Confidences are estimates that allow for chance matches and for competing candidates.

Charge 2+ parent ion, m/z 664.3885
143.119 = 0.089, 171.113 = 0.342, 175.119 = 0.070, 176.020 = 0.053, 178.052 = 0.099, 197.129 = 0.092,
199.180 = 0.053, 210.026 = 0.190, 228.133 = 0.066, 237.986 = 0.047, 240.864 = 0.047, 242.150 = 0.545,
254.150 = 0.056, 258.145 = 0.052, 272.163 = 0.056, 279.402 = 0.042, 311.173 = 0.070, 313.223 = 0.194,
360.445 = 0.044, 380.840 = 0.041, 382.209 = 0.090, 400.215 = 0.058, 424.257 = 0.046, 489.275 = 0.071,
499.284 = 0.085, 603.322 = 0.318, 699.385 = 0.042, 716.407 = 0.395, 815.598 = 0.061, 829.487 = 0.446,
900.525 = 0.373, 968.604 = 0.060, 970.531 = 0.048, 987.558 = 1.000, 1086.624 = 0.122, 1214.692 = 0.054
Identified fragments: y(1) +R (175.12), y(4) +SNL (489.28), y(5) +N (603.32), y(6) +I (716.41), y(7) +L (829.49), y(8) +A (900.53), y(9) +S (987.56), y(10) +V (1086.62), y(12) +GA (1214.69), b(2) +LG (171.11), b(3) +A (242.15), b(6) +VSA (499.28), y(6)-NH3 (699.39), y(9)-NH3 (970.53), a(2) (143.12), IN internal (228.13), SAL-H2O internal (254.15), AVS internal (258.15), SAL internal (272.16)
Potential peptides:
  LGAVSALINSNLR 0.99
Modified residues: none
Formula: C57H102N18O18
Theoretical neutral mass: 1326.7619 Da
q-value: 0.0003
Measured neutral mass: 1326.762 Da

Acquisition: Cleaved with trypsin. Instrument: Q Exactive, HCD.